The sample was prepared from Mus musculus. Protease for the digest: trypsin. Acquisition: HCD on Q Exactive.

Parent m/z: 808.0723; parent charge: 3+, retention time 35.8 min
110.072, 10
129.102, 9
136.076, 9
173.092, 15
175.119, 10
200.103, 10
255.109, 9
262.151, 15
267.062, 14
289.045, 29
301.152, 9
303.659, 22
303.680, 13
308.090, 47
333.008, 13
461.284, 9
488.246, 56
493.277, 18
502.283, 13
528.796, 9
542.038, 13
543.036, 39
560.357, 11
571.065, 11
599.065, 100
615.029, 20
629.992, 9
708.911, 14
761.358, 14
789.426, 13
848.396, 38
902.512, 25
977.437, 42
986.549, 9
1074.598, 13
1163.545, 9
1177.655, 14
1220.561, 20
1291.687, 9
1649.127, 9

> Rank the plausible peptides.
HPILVNDITAQGSVESC(+57.02)LPESR
Probability: 99%

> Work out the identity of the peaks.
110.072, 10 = imm H
129.102, 9 = ?
136.076, 9 = ?
173.092, 15 = internal-TA
175.119, 10 = y1
200.103, 10 = internal-AQ
255.109, 9 = ?
262.151, 15 = y2
267.062, 14 = ?
289.045, 29 = ?
301.152, 9 = internal-TAQ
303.659, 22 = ?
303.680, 13 = ?
308.090, 47 = ?
333.008, 13 = ?
461.284, 9 = b4
488.246, 56 = y4
493.277, 18 = b9-H2O²⁺
502.283, 13 = b9²⁺
528.796, 9 = b10-H2O²⁺
542.038, 13 = ?
543.036, 39 = ?
560.357, 11 = b5
571.065, 11 = ?
599.065, 100 = ?
615.029, 20 = ?
629.992, 9 = ?
708.911, 14 = ?
761.358, 14 = y6
789.426, 13 = b7
848.396, 38 = y7
902.512, 25 = b8
977.437, 42 = y8
986.549, 9 = ?
1074.598, 13 = b10
1163.545, 9 = y10
1177.655, 14 = ?
1220.561, 20 = y11
1291.687, 9 = ?
1649.127, 9 = ?